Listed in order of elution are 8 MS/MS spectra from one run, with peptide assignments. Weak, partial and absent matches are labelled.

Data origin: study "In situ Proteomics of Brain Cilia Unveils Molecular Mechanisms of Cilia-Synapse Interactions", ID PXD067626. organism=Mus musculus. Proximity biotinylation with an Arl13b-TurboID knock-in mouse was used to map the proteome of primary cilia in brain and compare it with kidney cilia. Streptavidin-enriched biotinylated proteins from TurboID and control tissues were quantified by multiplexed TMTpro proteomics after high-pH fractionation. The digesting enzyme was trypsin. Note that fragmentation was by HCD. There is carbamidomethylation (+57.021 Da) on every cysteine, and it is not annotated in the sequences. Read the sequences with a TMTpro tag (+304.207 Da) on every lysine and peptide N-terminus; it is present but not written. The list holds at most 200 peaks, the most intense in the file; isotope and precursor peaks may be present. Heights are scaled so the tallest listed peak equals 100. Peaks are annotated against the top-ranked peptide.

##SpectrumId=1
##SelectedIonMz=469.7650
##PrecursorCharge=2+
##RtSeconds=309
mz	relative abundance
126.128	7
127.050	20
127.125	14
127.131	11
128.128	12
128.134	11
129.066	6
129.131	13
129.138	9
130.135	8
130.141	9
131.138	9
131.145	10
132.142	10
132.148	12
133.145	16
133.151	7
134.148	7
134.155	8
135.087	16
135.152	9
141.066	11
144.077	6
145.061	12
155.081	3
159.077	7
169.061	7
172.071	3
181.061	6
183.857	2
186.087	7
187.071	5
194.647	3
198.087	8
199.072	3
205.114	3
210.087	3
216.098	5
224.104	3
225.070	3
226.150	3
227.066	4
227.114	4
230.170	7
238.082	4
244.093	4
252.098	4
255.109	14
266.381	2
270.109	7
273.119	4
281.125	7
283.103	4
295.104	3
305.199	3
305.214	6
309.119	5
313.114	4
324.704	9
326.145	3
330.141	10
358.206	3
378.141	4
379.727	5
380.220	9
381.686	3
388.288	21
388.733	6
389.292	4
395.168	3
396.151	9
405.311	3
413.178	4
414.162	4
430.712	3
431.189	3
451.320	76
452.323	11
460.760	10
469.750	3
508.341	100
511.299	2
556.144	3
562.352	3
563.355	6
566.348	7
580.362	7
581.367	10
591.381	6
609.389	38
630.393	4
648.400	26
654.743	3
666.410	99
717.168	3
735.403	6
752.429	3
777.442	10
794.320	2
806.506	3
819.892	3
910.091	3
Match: not identified

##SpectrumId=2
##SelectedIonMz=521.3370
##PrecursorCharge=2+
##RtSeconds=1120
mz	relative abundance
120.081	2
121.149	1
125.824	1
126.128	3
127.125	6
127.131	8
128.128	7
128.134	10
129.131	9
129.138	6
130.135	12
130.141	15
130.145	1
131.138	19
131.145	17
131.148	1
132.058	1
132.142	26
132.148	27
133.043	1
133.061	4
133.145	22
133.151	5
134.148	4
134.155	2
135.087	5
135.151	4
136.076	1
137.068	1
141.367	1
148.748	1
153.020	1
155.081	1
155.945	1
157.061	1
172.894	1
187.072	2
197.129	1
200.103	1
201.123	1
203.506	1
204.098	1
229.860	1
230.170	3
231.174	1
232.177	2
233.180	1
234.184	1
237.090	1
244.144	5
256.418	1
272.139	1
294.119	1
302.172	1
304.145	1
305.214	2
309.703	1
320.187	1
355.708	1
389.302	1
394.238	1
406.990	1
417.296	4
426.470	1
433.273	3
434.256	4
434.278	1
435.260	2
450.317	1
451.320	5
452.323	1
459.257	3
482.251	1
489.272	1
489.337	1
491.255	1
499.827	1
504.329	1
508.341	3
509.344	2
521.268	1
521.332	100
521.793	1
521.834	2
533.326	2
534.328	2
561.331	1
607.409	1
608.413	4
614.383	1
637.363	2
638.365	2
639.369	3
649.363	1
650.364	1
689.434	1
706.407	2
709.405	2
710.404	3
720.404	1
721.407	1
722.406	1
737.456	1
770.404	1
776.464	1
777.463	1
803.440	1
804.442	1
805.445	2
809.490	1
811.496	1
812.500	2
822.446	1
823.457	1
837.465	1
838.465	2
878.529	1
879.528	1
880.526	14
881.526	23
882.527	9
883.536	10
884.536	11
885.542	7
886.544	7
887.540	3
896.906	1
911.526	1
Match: unknown

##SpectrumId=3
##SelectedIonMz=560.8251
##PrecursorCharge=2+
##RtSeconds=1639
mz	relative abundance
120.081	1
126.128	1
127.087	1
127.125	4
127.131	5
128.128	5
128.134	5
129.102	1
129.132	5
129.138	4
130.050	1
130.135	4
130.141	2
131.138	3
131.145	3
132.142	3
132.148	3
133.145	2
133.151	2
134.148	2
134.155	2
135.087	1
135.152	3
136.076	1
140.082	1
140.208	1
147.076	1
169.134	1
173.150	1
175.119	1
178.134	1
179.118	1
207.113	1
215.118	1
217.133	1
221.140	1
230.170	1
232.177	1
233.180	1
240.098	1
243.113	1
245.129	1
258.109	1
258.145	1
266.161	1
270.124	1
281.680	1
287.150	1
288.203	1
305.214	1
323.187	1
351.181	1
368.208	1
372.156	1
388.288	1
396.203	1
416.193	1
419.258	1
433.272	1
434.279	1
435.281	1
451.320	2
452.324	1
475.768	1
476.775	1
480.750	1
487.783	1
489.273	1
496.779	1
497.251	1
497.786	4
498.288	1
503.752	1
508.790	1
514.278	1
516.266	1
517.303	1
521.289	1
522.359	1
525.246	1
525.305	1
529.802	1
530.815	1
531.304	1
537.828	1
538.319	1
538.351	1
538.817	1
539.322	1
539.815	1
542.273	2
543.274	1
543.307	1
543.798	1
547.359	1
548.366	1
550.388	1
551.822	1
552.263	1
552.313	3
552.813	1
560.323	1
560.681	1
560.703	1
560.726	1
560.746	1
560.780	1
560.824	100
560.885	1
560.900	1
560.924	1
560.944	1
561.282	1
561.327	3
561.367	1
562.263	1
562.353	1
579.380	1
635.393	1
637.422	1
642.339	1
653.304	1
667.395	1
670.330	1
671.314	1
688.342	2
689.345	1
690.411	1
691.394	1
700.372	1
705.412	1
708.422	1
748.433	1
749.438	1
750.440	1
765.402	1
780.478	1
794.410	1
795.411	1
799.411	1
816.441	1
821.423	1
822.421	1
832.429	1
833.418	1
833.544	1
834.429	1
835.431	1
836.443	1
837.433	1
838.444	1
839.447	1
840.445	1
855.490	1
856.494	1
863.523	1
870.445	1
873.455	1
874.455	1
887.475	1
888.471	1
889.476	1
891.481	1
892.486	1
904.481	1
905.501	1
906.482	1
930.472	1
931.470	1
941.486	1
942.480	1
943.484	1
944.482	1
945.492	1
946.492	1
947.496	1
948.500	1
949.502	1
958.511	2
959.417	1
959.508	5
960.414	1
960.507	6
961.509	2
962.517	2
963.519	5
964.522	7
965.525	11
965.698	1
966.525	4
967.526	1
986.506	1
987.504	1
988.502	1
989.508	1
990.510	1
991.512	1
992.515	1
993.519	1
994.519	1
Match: unassigned

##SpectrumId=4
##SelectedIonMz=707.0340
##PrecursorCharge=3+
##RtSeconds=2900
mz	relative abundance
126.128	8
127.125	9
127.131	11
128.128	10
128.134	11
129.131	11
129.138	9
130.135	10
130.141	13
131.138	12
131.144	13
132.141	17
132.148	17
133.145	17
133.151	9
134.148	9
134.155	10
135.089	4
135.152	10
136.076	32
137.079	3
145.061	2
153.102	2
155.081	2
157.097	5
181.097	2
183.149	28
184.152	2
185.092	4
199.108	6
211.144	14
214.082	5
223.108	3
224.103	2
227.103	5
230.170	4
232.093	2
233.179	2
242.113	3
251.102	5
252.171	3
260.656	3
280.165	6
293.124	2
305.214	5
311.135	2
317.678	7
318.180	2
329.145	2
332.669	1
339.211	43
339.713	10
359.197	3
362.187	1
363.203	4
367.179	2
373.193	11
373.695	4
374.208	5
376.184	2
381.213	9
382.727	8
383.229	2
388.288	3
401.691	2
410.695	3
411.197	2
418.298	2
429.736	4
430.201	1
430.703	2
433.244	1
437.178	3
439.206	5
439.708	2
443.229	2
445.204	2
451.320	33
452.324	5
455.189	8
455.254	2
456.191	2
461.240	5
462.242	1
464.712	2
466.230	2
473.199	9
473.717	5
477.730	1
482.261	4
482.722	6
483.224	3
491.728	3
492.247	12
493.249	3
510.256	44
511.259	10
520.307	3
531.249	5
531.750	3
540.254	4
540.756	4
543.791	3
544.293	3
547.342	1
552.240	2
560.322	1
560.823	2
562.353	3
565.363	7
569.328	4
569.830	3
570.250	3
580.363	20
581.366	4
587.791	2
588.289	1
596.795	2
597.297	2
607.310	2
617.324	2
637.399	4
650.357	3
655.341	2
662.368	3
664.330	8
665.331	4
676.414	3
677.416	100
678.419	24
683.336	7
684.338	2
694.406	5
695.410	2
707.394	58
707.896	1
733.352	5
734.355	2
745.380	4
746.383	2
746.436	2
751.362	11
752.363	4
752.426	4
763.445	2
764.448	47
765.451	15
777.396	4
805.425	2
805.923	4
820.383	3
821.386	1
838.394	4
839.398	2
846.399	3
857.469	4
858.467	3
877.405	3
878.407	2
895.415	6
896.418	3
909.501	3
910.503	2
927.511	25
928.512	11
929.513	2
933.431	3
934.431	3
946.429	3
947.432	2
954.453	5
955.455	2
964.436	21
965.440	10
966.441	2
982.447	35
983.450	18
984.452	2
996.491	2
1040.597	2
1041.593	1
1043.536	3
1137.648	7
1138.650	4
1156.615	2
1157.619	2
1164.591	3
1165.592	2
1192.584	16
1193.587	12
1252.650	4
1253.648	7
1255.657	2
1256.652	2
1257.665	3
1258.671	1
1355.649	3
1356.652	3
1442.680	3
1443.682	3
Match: none found

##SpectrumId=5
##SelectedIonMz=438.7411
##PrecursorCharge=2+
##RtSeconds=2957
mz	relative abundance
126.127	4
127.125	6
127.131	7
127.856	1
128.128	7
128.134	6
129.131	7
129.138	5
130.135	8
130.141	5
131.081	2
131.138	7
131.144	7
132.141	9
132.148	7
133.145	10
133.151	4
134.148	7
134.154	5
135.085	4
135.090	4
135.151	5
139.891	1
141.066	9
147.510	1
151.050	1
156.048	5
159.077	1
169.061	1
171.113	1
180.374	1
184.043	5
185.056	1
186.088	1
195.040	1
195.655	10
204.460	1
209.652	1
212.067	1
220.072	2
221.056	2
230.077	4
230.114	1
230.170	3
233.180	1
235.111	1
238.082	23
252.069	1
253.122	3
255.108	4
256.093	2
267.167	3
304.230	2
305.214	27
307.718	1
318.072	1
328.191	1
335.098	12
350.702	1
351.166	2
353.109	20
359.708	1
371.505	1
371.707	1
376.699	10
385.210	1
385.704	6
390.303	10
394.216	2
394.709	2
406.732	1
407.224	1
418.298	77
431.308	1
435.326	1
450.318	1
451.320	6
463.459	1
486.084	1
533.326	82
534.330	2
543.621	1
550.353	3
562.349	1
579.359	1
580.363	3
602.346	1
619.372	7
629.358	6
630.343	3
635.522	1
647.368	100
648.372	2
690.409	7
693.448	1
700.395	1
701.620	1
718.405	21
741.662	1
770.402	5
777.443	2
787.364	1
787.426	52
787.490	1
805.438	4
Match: none found

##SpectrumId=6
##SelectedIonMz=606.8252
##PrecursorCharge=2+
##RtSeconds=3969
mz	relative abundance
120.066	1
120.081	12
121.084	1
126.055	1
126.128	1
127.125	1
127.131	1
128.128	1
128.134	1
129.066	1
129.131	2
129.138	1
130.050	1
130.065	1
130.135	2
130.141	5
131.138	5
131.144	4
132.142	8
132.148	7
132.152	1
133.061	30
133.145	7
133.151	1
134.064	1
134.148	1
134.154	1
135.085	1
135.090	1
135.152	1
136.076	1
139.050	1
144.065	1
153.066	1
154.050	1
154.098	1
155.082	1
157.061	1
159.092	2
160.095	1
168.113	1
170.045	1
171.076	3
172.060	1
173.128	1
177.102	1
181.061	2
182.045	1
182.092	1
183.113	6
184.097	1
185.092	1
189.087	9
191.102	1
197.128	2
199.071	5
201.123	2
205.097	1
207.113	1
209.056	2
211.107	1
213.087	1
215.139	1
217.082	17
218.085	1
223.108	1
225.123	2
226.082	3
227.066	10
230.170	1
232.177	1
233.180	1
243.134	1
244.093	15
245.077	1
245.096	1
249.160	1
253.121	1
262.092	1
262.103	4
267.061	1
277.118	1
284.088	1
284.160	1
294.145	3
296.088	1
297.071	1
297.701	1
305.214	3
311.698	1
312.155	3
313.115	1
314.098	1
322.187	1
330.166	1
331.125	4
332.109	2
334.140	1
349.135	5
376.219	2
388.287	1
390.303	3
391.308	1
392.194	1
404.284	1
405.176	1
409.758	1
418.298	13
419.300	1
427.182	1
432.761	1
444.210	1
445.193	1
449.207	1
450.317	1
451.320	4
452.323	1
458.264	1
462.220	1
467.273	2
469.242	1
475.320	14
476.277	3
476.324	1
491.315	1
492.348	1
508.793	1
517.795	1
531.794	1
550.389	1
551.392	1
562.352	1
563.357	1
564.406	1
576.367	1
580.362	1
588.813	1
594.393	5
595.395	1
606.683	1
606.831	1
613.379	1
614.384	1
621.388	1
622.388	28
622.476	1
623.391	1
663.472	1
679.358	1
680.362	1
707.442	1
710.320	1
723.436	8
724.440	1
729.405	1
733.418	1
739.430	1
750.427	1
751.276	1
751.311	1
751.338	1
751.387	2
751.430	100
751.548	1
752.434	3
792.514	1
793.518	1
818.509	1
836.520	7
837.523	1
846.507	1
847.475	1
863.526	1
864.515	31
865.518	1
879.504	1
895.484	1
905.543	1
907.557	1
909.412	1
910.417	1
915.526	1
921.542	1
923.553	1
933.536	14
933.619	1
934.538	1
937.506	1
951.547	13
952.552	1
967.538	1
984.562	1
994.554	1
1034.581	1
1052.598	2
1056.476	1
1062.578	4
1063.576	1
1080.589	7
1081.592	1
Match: no confident match

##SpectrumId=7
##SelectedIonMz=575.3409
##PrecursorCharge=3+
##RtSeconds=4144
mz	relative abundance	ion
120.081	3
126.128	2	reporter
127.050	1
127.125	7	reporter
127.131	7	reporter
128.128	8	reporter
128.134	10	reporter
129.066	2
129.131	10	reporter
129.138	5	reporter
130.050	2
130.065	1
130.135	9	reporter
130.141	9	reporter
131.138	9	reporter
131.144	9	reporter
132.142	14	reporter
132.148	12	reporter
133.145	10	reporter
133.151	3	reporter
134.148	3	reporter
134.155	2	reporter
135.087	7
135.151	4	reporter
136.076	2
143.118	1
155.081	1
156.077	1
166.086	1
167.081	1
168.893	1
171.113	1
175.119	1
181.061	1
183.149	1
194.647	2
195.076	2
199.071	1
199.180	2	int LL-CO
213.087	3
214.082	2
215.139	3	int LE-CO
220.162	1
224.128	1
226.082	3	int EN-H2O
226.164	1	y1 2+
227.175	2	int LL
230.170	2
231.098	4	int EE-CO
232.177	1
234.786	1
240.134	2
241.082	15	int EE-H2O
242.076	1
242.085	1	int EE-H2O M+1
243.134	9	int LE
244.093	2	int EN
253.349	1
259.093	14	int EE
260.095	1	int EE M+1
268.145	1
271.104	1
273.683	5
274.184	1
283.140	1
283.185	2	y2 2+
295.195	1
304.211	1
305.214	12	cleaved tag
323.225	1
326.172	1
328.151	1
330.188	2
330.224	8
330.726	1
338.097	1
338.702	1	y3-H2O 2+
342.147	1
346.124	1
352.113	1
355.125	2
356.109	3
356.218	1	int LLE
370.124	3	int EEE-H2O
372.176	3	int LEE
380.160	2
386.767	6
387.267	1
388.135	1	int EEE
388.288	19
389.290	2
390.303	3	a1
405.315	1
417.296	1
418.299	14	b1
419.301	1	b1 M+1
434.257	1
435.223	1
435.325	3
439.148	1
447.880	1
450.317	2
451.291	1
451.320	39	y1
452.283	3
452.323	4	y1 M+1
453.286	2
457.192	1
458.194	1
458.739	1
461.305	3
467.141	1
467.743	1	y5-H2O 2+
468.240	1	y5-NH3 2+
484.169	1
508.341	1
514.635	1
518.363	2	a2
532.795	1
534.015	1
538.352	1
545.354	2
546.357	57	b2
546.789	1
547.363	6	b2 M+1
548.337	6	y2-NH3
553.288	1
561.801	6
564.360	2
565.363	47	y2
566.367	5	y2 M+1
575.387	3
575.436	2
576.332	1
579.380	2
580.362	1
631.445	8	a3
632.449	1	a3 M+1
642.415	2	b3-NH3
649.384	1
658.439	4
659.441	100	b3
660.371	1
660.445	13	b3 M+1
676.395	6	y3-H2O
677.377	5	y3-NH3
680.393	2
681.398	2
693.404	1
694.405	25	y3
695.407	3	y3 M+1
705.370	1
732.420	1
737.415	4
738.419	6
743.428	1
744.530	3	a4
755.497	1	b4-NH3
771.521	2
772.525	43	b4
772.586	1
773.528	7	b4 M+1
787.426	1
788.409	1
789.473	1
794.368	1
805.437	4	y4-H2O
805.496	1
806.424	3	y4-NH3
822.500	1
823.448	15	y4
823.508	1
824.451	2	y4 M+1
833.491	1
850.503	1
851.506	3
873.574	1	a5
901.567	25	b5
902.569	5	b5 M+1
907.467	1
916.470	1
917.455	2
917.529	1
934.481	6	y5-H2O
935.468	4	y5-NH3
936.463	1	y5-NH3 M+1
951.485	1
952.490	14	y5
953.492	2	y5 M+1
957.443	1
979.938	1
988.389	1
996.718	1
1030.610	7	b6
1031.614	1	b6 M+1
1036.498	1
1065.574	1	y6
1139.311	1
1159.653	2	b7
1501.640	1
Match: LQLLEEENK
Reliability: almost certain, 99%
Precursor mass error: -0.2 ppm
Bonds covered: 8 of 8
From protein: Mitochondrial fission factor (Mff, Q6PCP5)
Organism: Mus musculus

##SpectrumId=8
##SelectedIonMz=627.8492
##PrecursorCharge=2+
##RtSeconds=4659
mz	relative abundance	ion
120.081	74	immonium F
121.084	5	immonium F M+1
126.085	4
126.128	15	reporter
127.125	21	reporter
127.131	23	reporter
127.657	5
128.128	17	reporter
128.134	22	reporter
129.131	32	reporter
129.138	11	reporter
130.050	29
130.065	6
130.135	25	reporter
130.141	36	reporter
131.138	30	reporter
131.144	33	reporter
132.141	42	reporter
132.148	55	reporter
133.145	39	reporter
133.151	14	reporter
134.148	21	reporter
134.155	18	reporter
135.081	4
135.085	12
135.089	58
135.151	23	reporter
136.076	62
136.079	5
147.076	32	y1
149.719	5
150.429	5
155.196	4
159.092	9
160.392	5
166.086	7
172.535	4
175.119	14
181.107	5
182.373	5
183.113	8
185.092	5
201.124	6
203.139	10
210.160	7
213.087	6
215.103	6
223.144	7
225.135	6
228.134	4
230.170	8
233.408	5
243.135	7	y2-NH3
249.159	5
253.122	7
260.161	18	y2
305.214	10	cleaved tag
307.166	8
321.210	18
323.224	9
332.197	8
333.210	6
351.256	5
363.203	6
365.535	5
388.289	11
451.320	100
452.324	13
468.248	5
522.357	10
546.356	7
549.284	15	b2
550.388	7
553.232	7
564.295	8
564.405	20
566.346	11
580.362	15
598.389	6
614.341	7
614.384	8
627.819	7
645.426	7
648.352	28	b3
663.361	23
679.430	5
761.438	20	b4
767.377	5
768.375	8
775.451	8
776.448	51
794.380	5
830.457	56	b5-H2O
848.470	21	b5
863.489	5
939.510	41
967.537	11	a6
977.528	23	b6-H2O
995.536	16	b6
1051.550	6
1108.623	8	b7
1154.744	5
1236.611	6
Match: EDVLSFIQ
Reliability: highly likely, 85%
Precursor mass error: +0.8 ppm
Bonds covered: 6 of 7
From protein: Cap-specific mRNA (nucleoside-2'-O-)-methyltransferase 1 (Cmtr1, Q9DBC3)
Organism: Mus musculus